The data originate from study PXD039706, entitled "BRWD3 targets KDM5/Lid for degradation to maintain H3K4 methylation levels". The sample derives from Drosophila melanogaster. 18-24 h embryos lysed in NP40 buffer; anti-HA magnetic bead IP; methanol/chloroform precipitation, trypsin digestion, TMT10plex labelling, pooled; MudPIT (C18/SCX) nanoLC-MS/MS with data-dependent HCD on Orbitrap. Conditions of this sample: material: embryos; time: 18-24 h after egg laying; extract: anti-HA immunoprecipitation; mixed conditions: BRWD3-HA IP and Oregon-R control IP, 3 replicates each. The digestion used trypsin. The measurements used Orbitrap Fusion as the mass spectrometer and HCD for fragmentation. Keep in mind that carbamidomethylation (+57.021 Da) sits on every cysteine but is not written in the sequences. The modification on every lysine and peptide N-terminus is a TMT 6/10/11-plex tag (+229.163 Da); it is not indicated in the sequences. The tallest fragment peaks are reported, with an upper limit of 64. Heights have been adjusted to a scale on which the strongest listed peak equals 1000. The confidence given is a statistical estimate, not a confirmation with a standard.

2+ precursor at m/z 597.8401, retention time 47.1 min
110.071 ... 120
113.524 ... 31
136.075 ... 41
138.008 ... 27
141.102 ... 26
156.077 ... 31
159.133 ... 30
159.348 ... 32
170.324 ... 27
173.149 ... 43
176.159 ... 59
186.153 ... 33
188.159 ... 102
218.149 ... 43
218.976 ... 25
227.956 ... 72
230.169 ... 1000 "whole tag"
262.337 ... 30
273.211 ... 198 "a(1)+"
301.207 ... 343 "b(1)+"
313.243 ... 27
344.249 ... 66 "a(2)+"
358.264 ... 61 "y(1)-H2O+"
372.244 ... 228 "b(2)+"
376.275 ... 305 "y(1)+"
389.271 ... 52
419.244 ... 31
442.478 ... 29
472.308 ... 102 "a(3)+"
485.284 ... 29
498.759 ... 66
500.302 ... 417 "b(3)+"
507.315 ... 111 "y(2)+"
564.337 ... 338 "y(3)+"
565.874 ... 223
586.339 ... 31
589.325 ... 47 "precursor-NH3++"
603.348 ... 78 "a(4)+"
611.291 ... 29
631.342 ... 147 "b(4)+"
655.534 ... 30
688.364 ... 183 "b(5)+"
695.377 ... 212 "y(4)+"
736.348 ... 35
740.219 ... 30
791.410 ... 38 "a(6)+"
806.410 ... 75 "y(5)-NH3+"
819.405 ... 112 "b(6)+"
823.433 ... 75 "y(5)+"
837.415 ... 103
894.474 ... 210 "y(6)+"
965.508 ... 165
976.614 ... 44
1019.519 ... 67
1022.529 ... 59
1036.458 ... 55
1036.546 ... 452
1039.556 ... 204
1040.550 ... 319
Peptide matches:
#1 AAQMGMK (prob. 0.99)
Modified residues: only the fixed ones; Formula: C45[13C]8H93N11[15N]2O13S2; Calculated mass: 1193.6666 Da; Matched intensity: 60%; Cleavages seen: 6 of 6; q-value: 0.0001; Source protein: Dihydrolipoyl dehydrogenase (Dld, Q9VVL7); Protein positions: 56-62; Observed mass: 1193.666 Da